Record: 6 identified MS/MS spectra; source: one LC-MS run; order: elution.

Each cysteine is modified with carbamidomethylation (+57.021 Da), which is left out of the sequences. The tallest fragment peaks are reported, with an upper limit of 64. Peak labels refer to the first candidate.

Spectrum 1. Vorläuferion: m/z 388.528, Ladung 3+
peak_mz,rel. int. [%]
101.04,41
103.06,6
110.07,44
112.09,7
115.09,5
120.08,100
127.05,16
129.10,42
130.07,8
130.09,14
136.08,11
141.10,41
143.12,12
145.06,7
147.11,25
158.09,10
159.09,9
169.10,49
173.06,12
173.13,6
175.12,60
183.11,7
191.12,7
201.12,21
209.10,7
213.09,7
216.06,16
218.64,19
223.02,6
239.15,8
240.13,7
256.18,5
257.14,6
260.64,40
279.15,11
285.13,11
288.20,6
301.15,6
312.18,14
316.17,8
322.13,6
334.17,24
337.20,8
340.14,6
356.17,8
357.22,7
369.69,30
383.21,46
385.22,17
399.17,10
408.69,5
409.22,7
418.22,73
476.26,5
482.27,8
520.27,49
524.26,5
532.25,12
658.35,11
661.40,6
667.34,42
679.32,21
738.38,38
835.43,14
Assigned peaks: 101.04: b(1)+; 110.07: Imm-H; 112.09: Imm-R-NH3; 120.08: Imm-F; 141.10: internal PA-CO; 158.09: y(1)-NH3+; 169.10: internal PA; 175.12: y(1)+; 209.10: internal HA; 216.06: b(2)+; 257.14: internal FH-CO; 260.64: y(4)++; 279.15: y(7)+++; 285.13: internal FH; 301.15: a(3)+; 312.18: y(2)+; 316.17: internal PAF; 334.17: y(5)++; 356.17: internal AFH; 369.69: y(6)++; 383.21: y(3)+; 418.22: y(7)++; 520.27: y(4)+; 524.26: internal PAFHA; 667.34: y(5)+; 738.38: y(6)+; 835.43: y(7)+
Sequences that fit:
1) (carb)-GDLPAFHAHR	near certain
Theoretical neutral mass: 1162.5632 Da

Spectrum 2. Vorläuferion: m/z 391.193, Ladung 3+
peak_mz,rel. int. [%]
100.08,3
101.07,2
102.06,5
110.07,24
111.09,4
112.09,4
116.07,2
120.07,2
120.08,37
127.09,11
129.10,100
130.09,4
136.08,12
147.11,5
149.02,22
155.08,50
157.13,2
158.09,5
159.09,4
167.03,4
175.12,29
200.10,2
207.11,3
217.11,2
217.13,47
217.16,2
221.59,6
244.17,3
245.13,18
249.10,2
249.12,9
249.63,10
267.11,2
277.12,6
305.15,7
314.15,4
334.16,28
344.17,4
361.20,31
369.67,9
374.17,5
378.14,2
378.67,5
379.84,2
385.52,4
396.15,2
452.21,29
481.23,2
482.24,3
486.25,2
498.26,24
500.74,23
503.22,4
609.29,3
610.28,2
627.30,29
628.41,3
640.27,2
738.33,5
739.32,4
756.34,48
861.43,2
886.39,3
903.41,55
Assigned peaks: 102.06: Imm-E; 110.07: Imm-H; 112.09: Imm-R-NH3; 120.08: Imm-F; 158.09: y(1)-NH3+; 159.09: Imm-W; 175.12: y(1)+; 200.10: b(3)-NH3++; 217.13: internal PF-CO; 245.13: internal PF; 249.10: internal EH-H2O; 249.12: internal FE-CO; 249.63: y(3)++; 267.11: internal EH; 277.12: internal FE; 305.15: y(4)-H2O++; 314.15: y(4)++; 334.16: y(7)+++; 344.17: y(2)-NH3+; 361.20: y(2)+; 369.67: y(5)-H2O++; 374.17: internal PFE; 378.14: internal EEH-H2O; 378.67: y(5)++; 385.52: p-NH3+++; 396.15: internal EEH; 452.21: y(6)++; 481.23: y(3)-NH3+; 498.26: y(3)+; 500.74: y(7)++; 503.22: internal PFEE; 609.29: y(4)-H2O+; 627.30: y(4)+; 640.27: internal PFEEH; 738.33: y(5)-H2O+; 739.32: y(5)-NH3+; 756.34: y(5)+; 886.39: y(6)-NH3+; 903.41: y(6)+
Sequences that fit:
1) (carb)-KPFEEHWR	very likely
2) K(carb)PFEEHWR	long shot
Theoretical neutral mass: 1170.5570 Da

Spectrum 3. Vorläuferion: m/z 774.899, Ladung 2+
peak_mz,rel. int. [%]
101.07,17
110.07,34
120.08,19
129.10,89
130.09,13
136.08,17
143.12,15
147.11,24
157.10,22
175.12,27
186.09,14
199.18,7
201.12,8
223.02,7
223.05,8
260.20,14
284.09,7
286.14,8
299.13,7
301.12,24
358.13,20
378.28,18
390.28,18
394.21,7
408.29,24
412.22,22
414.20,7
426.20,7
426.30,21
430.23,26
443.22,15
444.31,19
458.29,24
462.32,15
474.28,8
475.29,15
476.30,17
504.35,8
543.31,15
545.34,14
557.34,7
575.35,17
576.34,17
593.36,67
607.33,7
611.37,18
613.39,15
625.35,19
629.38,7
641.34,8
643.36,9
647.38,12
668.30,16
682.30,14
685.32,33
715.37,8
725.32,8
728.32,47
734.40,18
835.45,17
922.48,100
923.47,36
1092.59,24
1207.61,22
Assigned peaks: 101.07: Imm-Q; 129.10: a(1)+; 130.09: y(1)-NH3+; 147.11: y(1)+; 157.10: b(1)+; 260.20: y(2)+; 286.14: internal DGI; 301.12: internal GQD; 358.13: internal GQDG; 414.20: internal QDGI; 430.23: internal TTNL; 475.29: y(4)+; 576.34: y(5)+; 647.38: y(6)+; 734.40: y(7)+; 835.45: y(8)+; 922.48: y(9)+; 1092.59: y(11)+; 1207.61: y(12)+
Sequences that fit:
1) (carb)-IGQDGISTSATTNLK	near certain
Theoretical neutral mass: 1547.7791 Da

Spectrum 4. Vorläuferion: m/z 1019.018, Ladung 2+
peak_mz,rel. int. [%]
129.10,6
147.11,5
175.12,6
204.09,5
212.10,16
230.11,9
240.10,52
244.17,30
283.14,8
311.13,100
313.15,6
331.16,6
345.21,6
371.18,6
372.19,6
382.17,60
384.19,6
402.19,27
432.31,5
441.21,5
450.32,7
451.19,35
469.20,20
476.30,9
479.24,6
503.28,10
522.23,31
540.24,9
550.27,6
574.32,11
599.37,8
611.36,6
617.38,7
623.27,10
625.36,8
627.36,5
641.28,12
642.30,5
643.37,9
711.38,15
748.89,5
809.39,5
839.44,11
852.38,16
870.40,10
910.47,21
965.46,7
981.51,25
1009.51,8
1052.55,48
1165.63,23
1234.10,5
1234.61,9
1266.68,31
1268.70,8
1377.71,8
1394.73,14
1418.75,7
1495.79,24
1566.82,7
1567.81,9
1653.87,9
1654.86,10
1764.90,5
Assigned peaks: 129.10: y(1)-H2O+; 147.11: y(1)+; 212.10: internal AAS-H2O; 230.11: internal AAS; 244.17: y(2)+; 313.15: b(3)+; 331.16: internal TQT; 345.21: y(3)+; 384.19: b(4)+; 503.28: y(5)+; 574.32: y(6)+; 711.38: y(7)+; 839.44: y(8)+; 910.47: y(9)+; 981.51: y(10)+; 1052.55: y(11)+; 1165.63: y(12)+; 1266.68: y(13)+; 1377.71: y(14)-NH3+; 1394.73: y(14)+; 1495.79: y(15)+; 1566.82: y(16)+; 1567.81: y(16)+ M+1; 1653.87: y(17)+; 1654.86: y(17)+ M+1
Sequences that fit:
1) (ac)-QAAASATQTIAAAQHAASTPK	near certain
Theoretical neutral mass: 2036.0287 Da

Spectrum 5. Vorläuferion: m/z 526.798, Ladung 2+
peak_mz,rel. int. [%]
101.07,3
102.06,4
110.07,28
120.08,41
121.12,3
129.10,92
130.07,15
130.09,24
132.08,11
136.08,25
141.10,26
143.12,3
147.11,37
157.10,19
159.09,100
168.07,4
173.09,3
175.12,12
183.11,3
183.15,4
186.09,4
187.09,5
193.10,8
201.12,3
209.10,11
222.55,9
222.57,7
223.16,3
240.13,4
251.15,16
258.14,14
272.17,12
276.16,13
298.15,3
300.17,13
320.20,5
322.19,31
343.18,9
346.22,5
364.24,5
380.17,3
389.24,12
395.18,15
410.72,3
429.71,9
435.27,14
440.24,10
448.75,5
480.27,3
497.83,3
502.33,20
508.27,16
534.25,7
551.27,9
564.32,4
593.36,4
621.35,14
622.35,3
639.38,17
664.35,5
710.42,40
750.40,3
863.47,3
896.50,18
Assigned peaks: 102.06: Imm-E; 110.07: Imm-H; 129.10: a(1)+; 130.09: y(1)-NH3+; 147.11: y(1)+; 157.10: b(1)+; 159.09: Imm-W; 209.10: internal AH; 223.16: internal HL-CO; 251.15: internal HL; 258.14: y(2)-H2O+; 276.16: y(2)+; 320.20: y(5)++; 322.19: internal AHL; 343.18: b(2)+; 364.24: internal HLI; 389.24: y(3)+; 395.18: internal WAH; 435.27: internal AHLI; 440.24: y(7)-NH3++; 448.75: y(7)++; 502.33: y(4)+; 508.27: internal WAHL; 551.27: b(4)+; 639.38: y(5)+; 664.35: b(5)+; 710.42: y(6)+; 896.50: y(7)+
Sequences that fit:
1) (carb)-LWAHLIEK	near certain
Theoretical neutral mass: 1051.5815 Da

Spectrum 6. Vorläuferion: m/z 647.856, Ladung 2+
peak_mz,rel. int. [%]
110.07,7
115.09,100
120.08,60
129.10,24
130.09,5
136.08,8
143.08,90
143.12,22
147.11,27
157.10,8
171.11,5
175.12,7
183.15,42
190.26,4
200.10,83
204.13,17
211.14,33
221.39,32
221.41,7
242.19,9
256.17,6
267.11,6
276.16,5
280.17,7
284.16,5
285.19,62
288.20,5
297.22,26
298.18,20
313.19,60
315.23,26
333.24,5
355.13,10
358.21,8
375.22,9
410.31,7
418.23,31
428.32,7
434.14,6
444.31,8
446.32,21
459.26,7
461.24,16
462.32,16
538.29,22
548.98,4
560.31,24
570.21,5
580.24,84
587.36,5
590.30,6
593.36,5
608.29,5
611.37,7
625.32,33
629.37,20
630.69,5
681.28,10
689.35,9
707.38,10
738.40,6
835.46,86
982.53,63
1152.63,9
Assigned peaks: 115.09: a(1)+; 120.08: Imm-F; 129.10: y(1)-H2O+; 130.09: y(1)-NH3+; 136.08: Imm-Y; 143.08: b(1)+; 143.12: internal GI-CO; 147.11: y(1)+; 171.11: internal GI; 183.15: internal PI-CO; 200.10: b(2)+; 211.14: internal PI; 276.16: y(2)+; 280.17: internal PIS-H2O; 285.19: a(3)+; 298.18: internal PIS; 313.19: b(3)+; 358.21: internal IFP; 375.22: y(3)+; 418.23: y(7)++; 461.24: internal PISY; 538.29: y(4)+; 560.31: internal PISYV; 608.29: y(5)-NH3+; 625.32: y(5)+; 689.35: internal PISYVE; 738.40: y(6)+; 835.46: y(7)+; 982.53: y(8)+; 1152.63: y(10)+
Sequences that fit:
1) (carb)-VGIFPISYVEK	near certain
Theoretical neutral mass: 1293.6969 Da

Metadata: Species of origin: Homo sapiens. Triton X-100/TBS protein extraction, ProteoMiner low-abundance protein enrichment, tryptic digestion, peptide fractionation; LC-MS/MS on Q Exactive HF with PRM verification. Experimental condition: material: liver tissue; method: LC-MS/MS, Q Exactive HF. Proteins were cut into peptides with trypsin. Fragment ions were generated by HCD.